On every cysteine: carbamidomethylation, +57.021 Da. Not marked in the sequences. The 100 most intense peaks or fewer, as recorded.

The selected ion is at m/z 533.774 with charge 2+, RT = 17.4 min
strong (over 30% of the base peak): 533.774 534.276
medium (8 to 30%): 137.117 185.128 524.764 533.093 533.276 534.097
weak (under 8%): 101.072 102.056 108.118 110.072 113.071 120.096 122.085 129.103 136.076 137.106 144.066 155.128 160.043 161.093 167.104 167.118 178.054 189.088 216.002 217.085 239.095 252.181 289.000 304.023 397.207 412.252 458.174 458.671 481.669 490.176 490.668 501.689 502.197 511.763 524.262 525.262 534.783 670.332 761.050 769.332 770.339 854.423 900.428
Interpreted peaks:
| m/z | ion |
|---|---|
| 533.774 | parent^2 |
| 534.276 | parent^2 iso1 |
| 524.764 | parent-H2O^2 |
| 185.128 | y1 |
| 534.783 | parent^2 iso2 |
| 525.262 | parent-H2O^2 iso1 |
| 769.332 | b6 |
| 900.428 | y7 |
| 102.056 | E immonium |
| 770.339 | b6 iso1 |
| 397.207 | b3 |
| 167.118 | y1-H2O |
| 670.332 | y5 |
| 524.262 | y4-NH3 |
| 412.252 | y3 |
Putative IDs:
1. R[Label:13C(6)15N(4)]TEEENLR[Label:13C(6)15N(4)] (confident, 99%)
Modified residues: a heavy SILAC label on R1 and a heavy SILAC label on R8
Calculated monoisotopic mass: 1065.5318 Da
Intensity explained: 59%
Bond coverage: 5 of 7
Protein match: Cellular tumor antigen p53 (TP53, P04637)
Location: 283-290
Measured neutral mass: 1065.533 Da
Stretches of unproven order: T2-E3

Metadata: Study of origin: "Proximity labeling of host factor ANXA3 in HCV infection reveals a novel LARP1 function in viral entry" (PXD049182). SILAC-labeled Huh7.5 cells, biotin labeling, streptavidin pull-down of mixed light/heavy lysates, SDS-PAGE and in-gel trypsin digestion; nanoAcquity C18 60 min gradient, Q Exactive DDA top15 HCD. Recorded for this sample: organism: Homo sapiens; hepatitis C virus; strain: Huh7.5; material: cell lysate streptavidin pull-down; extract: biotinylated proteins, streptavidin enrichment, in-gel trypsin digest. The enzyme used for digestion was trypsin. Spectra from Q Exactive, fragmentation method HCD.